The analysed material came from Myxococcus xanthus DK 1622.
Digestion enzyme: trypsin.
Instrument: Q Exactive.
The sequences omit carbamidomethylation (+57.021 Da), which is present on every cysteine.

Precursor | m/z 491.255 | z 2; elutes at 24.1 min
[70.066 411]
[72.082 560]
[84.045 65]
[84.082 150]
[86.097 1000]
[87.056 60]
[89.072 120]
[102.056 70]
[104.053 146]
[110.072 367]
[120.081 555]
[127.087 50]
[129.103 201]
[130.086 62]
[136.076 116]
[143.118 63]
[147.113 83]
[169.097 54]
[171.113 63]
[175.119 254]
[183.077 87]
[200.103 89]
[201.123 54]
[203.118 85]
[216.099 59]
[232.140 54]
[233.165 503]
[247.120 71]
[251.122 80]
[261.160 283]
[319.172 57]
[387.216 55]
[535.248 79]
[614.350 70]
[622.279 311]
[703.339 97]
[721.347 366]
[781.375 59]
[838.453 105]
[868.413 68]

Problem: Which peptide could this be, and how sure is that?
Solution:
1. LFVSSEGSR: 99%

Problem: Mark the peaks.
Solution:
| m/z | ion |
|---|---|
| 175.119 | y1 |
| 319.172 | y3 |
| 535.248 | y5 |
| 622.279 | y6 |
| 721.347 | y7 |
| 868.413 | y8 |
| 261.160 | b2 |
| 216.099 | y4-NH3++ |
| 703.339 | y7-H2O |
| 233.165 | a2 |
| 72.082 | Imm-V |
| 84.045 | Imm-E-H2O |
| 86.097 | Imm-L/I |
| 102.056 | Imm-E |
| 120.081 | Imm-F |